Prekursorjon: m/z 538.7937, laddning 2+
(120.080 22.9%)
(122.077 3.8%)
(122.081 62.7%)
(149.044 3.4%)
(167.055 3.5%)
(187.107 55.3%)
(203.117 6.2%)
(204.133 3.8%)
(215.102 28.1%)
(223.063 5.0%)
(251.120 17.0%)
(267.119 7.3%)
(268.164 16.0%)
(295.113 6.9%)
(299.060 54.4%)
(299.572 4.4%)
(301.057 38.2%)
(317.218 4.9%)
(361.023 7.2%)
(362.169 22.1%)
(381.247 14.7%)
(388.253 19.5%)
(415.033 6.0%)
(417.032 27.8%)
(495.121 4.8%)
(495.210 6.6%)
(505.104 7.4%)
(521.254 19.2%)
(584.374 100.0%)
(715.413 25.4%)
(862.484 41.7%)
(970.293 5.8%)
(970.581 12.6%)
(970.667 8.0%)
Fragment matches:
ion	m/z
y6+	584.37
a2+	187.11
y8+	862.48
b2+	215.10
y7+	715.41
F immonium	120.08
b3+	362.17
y4+	388.25
internal PVA	268.16
internal PVAL	381.25
y3+	317.22
y2+	204.13
Matches:
  DVFMPVALGK, 99%
PTMs: none | Precursor mass error: -0.7 ppm | Explained intensity: 53% | Protein match: Pyruvate-flavodoxin oxidoreductase 4 (SS50377_12070, K7R8N0) | Species: Spironucleus salmonicida | Measured neutral mass: 1075.573 Da | Residues whose order the peaks leave open: D1-V2, P5-V6, G9-K10

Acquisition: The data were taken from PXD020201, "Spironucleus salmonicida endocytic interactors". Species sampled: Spironucleus salmonicida. The study looks at the endocytic system of Giardia lamblia and related metamonads, including clathrin heavy chain (CHC) and light chain across lineages. For Spironucleus salmonicida, HA-tagged CHC interactors were identified by native (non-cross-linked) co-immunoprecipitation, with co-IPs from non-transgenic wild-type parasites as controls. The protease here was trypsin. The mass spectrometer used for acquisition was Orbitrap Fusion Lumos.